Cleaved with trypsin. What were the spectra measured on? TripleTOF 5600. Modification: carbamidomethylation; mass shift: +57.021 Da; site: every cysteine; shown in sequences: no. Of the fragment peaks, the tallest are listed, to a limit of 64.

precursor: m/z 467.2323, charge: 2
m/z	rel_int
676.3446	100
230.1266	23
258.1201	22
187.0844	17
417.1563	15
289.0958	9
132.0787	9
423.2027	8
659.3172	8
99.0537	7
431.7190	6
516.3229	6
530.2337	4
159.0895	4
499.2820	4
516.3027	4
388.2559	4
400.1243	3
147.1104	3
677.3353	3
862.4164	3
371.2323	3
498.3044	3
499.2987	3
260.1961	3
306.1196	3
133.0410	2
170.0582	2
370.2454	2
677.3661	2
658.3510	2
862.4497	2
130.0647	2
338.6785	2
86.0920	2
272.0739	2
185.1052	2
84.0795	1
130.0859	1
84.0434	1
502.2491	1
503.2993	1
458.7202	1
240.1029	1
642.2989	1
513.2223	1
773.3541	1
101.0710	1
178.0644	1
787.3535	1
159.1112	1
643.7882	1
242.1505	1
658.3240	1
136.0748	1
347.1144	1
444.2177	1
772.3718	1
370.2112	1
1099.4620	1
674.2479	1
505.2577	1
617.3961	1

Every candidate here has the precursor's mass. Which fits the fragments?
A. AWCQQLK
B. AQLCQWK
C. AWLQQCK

A, peptide AWCQQLK.

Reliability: 0.99
Assigned peaks:
84.0434 → imm Q-NH3
84.0795 → imm K-NH3
101.0710 → imm Q
130.0859 → y1-NH3
147.1104 → y1
159.0895 → imm W
230.1266 → a2
242.1505 → internal QL
258.1201 → b2
260.1961 → y2
289.0958 → internal CQ
338.6785 → y5++
347.1144 → internal WC
370.2112 → internal QQL
370.2454 → y3-H2O
371.2323 → y3-NH3
388.2559 → y3
417.1563 → internal CQQ
423.2027 → y6-NH3++
431.7190 → y6++
458.7202 → precursor-NH3++
498.3044 → y4-H2O
499.2820 → y4-NH3
516.3229 → y4
659.3172 → y5-NH3
676.3446 → y5
787.3535 → b6
862.4164 → y6